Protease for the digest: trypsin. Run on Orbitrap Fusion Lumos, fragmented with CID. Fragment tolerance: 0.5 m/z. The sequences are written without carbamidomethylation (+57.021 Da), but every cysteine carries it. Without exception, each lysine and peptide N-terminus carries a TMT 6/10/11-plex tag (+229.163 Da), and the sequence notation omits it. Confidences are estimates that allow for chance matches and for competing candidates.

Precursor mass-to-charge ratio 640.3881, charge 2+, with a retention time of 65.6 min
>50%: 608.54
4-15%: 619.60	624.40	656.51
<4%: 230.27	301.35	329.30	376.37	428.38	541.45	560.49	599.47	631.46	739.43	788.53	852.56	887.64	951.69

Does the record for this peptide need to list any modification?
Modified: yes (oxidation on M6).

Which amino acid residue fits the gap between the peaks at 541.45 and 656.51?
The separation is 115.06, consistent with aspartate (D) at residue mass 115.03.

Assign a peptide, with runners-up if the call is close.
VVLDTM[+15.9949]K (99%)

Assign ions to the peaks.
376.37,y1
624.40,y3
951.69,y6
329.30,b1
428.38,b2
541.45,b3
656.51,b4
301.35,a1
631.46,precursor-18^2

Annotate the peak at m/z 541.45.
The identity of the m/z 541.45 peak is b3: the first 3 residues (VVL), charge 1+.

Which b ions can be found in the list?
b1, b2, b3 and b4.

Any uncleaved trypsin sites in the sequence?
None.